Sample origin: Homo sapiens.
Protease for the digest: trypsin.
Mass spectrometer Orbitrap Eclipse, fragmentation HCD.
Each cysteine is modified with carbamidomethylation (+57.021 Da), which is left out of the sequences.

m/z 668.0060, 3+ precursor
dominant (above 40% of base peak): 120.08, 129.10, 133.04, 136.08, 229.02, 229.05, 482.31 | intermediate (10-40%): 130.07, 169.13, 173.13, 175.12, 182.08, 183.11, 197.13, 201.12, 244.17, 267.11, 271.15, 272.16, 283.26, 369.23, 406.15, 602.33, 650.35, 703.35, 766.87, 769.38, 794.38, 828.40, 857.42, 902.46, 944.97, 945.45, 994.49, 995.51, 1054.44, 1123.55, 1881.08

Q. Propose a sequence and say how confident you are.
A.
  LSAQAALSHEYFSDLPPR, 99%

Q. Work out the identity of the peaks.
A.
175.12: y1
369.23: y3
482.31: y4
994.49: y8
1123.55: y9
944.97: y17++
201.12: b2
272.16: b3
703.35: b13++
183.11: b2-H2O
857.42: b16-NH3++
173.13: a2
244.17: a3
267.11: int(HE)
120.08: Imm-F
136.08: Imm-Y

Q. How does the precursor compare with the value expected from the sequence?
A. We calculate m/z 668.0058, so the error is +0.3 ppm.

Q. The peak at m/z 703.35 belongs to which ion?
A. That peak, m/z 703.35, is b13++: the first 13 residues (LSAQAALSHEYFS), charge 2+.

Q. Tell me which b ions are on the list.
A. b2, b3 and b13.

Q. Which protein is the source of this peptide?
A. Cyclin-dependent kinase 14 (CDK14, O94921), residues 408 to 425.